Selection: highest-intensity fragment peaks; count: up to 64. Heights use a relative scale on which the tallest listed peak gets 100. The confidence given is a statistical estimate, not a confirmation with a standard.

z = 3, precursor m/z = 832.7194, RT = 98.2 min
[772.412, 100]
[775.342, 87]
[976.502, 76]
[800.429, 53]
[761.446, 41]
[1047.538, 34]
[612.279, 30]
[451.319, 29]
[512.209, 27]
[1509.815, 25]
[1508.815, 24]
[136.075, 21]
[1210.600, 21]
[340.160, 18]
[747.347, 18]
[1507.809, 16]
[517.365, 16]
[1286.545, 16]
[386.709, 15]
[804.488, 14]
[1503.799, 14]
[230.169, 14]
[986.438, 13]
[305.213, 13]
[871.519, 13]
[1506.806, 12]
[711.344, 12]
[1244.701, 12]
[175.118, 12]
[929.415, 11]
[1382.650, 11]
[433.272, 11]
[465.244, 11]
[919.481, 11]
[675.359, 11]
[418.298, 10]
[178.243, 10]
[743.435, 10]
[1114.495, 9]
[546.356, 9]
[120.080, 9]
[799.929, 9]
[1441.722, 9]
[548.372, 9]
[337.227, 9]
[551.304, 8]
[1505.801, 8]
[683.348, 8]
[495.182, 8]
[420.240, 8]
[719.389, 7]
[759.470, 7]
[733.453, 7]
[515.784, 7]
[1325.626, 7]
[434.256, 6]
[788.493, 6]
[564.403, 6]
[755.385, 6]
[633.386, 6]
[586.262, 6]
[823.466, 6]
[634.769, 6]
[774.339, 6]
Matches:
#1 (+304.21)-C(+57.02)M(+15.99)YPGGQGDYAGFPGC(+57.02)GLLR: 0.99
Modifications: a TMTpro tag on the N-terminus, carbamidomethylation on C1, oxidation on M2 and carbamidomethylation on C16; Calculated monoisotopic mass: 2495.1357 Da; Error: +0.3 ppm; Intensity explained: 55%; Bond coverage: 14 of 19; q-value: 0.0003
Peak assignments: {"120.080": "imm(F)", "136.075": "imm(Y)", "175.118": "y(1)", "305.213": "tag ion", "340.160": "int(PGGQ)", "386.709": "y(7)++", "465.244": "b(1)", "512.209": "int(PGGQGD)", "612.279": "b(2)", "675.359": "y(6)", "711.344": "b(3)-CH4SO", "747.347": "a(3)", "755.385": "y(7)-NH3", "772.412": "y(7)", "775.342": "b(3)", "919.481": "y(8)", "929.415": "b(5)", "976.502": "y(9)", "986.438": "b(6)", "1047.538": "y(10)", "1114.495": "b(7)", "1210.600": "y(11)", "1286.545": "b(9)", "1325.626": "y(12)", "1382.650": "y(13)"}

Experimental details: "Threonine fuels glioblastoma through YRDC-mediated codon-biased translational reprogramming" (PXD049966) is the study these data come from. Source organism: Homo sapiens. The sample: strain: GSC456; material: glioblastoma stem cells; health: glioblastoma; fraction: 04. Protease used: trypsin. Instrument = Orbitrap Fusion Lumos; fragmentation = HCD.